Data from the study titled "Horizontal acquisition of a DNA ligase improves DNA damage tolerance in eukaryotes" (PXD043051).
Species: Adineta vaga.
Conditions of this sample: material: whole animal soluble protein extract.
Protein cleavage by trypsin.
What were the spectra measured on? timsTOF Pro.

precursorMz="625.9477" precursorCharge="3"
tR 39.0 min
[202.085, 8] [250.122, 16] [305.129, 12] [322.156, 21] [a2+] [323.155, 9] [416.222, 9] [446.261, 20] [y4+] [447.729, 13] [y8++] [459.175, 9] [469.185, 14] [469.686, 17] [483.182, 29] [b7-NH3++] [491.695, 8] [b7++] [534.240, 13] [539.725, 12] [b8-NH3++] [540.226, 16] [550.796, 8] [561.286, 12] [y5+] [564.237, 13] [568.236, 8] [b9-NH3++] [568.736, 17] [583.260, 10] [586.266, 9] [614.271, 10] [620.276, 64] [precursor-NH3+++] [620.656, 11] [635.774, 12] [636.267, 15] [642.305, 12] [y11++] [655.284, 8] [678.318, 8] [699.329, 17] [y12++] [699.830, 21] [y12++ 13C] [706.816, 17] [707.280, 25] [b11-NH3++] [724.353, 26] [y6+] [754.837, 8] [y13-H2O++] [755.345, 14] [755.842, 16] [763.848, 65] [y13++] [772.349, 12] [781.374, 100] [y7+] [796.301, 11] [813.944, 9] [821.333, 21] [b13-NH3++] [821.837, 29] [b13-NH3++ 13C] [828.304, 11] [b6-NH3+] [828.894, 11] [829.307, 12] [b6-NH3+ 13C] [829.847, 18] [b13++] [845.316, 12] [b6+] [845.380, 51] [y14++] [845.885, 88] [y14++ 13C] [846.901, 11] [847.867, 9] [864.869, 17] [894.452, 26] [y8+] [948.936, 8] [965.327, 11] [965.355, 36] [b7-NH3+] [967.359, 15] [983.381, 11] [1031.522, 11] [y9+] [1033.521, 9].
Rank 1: WYENHDHIGYDLDAK (very high)
Modified residues: none; Molecular formula: C85H114N22O27; Calculated mass: 1874.8224 Da; Mass error: -0.6 ppm; Cleavages seen: 11 of 14; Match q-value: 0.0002; Observed mass: 1874.821 Da; Residues the ladder does not order: H5-D6, L12-D13, A14-K15